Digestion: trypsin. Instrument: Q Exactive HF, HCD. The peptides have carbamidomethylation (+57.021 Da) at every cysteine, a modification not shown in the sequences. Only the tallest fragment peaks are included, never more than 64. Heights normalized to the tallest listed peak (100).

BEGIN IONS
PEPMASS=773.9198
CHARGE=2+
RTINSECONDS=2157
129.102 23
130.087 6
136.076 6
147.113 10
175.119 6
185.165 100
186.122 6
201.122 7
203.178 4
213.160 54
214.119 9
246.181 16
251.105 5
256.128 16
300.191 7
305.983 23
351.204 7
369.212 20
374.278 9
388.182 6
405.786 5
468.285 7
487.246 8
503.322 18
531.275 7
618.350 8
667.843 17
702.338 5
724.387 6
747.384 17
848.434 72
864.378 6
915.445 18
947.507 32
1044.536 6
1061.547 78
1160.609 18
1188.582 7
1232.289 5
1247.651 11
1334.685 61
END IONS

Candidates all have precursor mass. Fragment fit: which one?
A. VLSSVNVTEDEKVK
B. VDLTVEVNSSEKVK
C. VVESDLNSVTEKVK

A
b and y ion matches: 18 for A, 6 for B and 6 for C.

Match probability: 99%
Peak identities:
y1-H2O	129.102
y1-NH3	130.087
y1	147.113
a2	185.165
int. VN-CO	186.122
int. LS	201.122
b2	213.160
int. VN	214.119
y2	246.181
b3	300.191
b4-H2O	369.212
y3	374.278
int. SSVN	388.182
b5-H2O	468.285
y4	503.322
y9^2+	531.275
y5	618.350
y12^2+	667.843
y13^2+	724.387
y6	747.384
y7	848.434
y8	947.507
b10	1044.536
y9	1061.547
y10	1160.609
y11	1247.651
y12	1334.685